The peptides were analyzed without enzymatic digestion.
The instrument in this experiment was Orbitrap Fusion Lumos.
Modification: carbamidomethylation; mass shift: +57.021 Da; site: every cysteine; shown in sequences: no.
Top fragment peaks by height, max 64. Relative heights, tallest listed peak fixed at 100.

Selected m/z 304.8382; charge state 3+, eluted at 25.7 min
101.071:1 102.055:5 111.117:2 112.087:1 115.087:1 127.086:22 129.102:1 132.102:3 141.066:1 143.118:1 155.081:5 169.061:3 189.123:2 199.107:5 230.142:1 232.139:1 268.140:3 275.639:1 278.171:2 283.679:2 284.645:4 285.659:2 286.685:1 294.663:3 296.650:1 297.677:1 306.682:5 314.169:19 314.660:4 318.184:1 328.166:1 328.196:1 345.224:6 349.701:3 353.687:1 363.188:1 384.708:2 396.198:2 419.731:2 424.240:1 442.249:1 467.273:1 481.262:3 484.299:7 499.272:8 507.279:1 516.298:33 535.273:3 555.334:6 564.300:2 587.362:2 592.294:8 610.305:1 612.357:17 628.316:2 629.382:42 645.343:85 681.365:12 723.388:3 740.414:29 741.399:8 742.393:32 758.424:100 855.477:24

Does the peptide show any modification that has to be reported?
Modifications to report: none.

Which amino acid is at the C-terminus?
L/I, leucine or isoleucine.

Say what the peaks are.
758.424 y7; 629.382 y6; 740.414 y7-H2O; 855.477 y8; 127.086 a2; 612.357 y6-NH3; 741.399 y7-NH3; 484.299 y4-NH3; 555.334 y5-NH3; 345.224 y3; 155.081 b2; 102.055 E immonium; 306.682 y6-NH3²⁺; 284.645 b6²⁺; 132.102 y1; 278.171 y5-NH3²⁺; 189.123 y2; 419.731 y8-NH3²⁺; 286.685 y5²⁺; 328.196 y3-NH3; 275.639 b6-H2O²⁺; 353.687 b7-H2O²⁺; 112.087 R-NH3 immonium

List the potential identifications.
{"GPEGARRGL": "99%"}

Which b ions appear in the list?
b2 and b6.

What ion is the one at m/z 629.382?
m/z 629.382, ion y6, the last 6 residues (GARRGL), charge 1+.

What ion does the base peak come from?
m/z 758.424 is assigned as y7, that is, the last 7 residues (EGARRGL), charge 1+.

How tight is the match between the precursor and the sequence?
Against the calculated m/z of 304.8385, the error is -1.0 ppm.